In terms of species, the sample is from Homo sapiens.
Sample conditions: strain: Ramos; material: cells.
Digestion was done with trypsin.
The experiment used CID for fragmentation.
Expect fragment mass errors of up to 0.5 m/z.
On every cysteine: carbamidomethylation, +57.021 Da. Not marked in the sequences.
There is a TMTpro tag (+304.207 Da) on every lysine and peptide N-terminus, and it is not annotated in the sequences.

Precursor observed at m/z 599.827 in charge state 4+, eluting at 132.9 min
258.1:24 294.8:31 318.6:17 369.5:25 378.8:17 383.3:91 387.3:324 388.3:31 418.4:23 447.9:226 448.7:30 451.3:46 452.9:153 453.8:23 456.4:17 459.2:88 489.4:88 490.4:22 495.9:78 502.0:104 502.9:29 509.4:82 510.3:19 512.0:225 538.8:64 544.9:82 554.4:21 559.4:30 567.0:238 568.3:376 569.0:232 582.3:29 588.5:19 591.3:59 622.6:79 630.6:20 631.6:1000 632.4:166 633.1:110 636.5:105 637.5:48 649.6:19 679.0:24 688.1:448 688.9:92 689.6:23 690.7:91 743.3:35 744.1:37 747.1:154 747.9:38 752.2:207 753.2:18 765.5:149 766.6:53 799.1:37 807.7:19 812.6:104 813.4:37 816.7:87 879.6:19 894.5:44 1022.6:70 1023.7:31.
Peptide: LAFEEQLEDLMGQHK
Probability correct: 99%
Alternative assignments: n/a
Modified residues: only the fixed ones
Chemical formula: C94[13C]14H172N22[15N]4O32S
Intensity explained: 78%
Bonds covered: 13 of 14
Protein: Synaptonemal complex central element protein 1 (SYCE1, Q8N0S2)
Protein positions: 156-170
Observed mass: 2395.279 Da
Peak identities: 294.8 = y2^2+ | 383.3 = b4^2+ | 387.3 = y4^2+ | 418.4 = b1 | 447.9 = b5^2+ | 451.3 = y1 | 452.9 = y5^2+ | 459.2 = y9^3+ | 489.4 = b2 | 490.4 = b2 iso1 | 502.0 = y10^3+ | 509.4 = y6^2+ | 512.0 = b6^2+ | 544.9 = y11^3+ | 559.4 = b7-H2O^2+ | 567.0 = y7^2+ | 568.3 = b7^2+ | 588.5 = y2 | 631.6 = y8^2+ | 633.1 = b8^2+ | 636.5 = b3 | 637.5 = b3 iso1 | 688.1 = y9^2+ | 690.7 = b9^2+ | 747.1 = b10^2+ | 752.2 = y10^2+ | 765.5 = b4 | 766.6 = b4 iso1 | 812.6 = b11^2+ | 816.7 = y11^2+ | 894.5 = b5 | 1022.6 = b6 | 1023.7 = b6 iso1